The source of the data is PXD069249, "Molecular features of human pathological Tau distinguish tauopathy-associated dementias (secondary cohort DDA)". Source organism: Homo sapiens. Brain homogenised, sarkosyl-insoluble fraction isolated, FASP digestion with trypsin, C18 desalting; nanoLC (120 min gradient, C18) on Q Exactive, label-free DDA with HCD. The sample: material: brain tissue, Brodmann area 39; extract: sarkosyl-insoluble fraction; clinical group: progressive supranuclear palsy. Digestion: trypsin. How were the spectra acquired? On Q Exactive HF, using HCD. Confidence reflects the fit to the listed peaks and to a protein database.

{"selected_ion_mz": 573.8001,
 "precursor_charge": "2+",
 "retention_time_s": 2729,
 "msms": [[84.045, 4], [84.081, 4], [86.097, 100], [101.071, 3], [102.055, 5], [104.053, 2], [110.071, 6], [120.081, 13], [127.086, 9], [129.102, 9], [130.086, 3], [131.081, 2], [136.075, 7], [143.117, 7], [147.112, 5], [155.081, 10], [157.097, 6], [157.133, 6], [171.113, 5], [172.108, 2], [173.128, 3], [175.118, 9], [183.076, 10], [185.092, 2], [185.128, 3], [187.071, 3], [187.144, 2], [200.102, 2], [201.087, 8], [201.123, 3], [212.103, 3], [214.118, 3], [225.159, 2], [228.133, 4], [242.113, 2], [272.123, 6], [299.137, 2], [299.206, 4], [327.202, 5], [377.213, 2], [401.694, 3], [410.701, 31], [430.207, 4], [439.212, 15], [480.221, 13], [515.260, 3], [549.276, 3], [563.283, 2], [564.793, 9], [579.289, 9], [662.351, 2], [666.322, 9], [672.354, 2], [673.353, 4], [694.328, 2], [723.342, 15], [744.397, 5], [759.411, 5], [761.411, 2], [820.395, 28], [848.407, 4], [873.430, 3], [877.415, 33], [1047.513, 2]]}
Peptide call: VGIGPGSVCTTR
Certainty: 0.99
Modified residues: none
Theoretical neutral mass: 1145.5863 Da
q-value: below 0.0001
Protein match: GMP reductase 2 (GMPR2, Q9P2T1)
Location: 178-189
Organism: Homo sapiens
Precursor neutral mass: 1145.586 Da
Order not shown by the fragments: none
Peaks accounted for:
L/I immonium: 86.097
int GP-CO: 127.086
a2: 129.102
int GI-CO: 143.117
int GP: 155.081
b2: 157.097
int GI: 171.113
y1: 175.118
int GPG: 212.103
int GIG: 228.133
int PGS: 242.113
a4: 299.206
b4: 327.202
y3: 377.213
y8-H2O²⁺: 401.694
y8²⁺: 410.701
y9-H2O²⁺: 430.207
y9²⁺: 439.212
y4: 480.221
y11-H2O²⁺: 515.260
p-H2O²⁺: 564.793
y5: 579.289
y6: 666.322
y7: 723.342
y8: 820.395
y9: 877.415
y11: 1047.513